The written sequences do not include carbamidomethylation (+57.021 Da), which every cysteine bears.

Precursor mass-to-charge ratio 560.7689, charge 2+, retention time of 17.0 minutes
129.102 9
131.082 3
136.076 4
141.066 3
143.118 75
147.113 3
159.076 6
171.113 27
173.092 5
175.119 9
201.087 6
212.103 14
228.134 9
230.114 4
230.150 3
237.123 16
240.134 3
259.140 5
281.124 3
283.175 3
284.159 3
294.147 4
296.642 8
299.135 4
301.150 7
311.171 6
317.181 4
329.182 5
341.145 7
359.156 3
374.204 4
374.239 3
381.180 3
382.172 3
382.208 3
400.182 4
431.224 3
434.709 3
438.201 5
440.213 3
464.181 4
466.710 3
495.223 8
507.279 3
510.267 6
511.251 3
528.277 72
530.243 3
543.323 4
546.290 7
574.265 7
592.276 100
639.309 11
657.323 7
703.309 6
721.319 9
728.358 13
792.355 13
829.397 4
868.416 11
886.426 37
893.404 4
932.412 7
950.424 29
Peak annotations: y1 +K 147.113 | y2 +M(+15.99) 294.147 | y3 +S 381.180 | y4 +G 438.201 | y5 +G 495.223 | y6 +P 592.276 | y6++ 296.642 | y7 +E 721.319 | y8 +A 792.355 | y9 +T 893.404 | y10 +G 950.424 | b2 +AV 171.113 | b3 +G 228.134 | b4 +T 329.182 | y1-H2O 129.102 | y2-CH4SO 230.150 | y3-CH4SO 317.181 | y4-CH4SO 374.204 | y5-CH4SO 431.224 | y6-CH4SO 528.277 | y6-H2O 574.265 | y7-CH4SO 657.323 | y7-H2O 703.309 | y8-CH4SO 728.358 | y10-CH4SO 886.426 | y10-H2O 932.412 | y10-H2O++ 466.710 | b4-H2O 311.171 | b5-H2O 382.208 | b6-H2O 511.251 | a2 143.118 | internal GT-CO 131.082 | internal GT-H2O 141.066 | internal GT 159.076 | internal TA 173.092 | internal AE 201.087 | internal PGG 212.103 | internal GTA 230.114 | internal PGGS 299.135 | internal EPGG 341.145 | internal GTAE 359.156
Likeliest peptide: AVGTAEPGGSM(+15.99)K 0.99
PTMs: oxidation on M11
Formula: C45H77N13O18S
Monoisotopic mass: 1119.5230 Da
Precursor mass error: +0.2 ppm
Intensity explained: 82%
Bonds covered: 10 of 11
Source protein: Smoothelin (SMTN, P53814)
Location: 447-458
Neutral mass: 1119.523 Da

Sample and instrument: Source species: Homo sapiens. Conditions of this sample: clinical group: histologically normal; time: fetal; material: gut; extract: basic reversed-phase peptide fractionation; method: basic reversed-phase fractionation, LTQ Orbitrap Elite; fraction: 11. Fragmentation by HCD.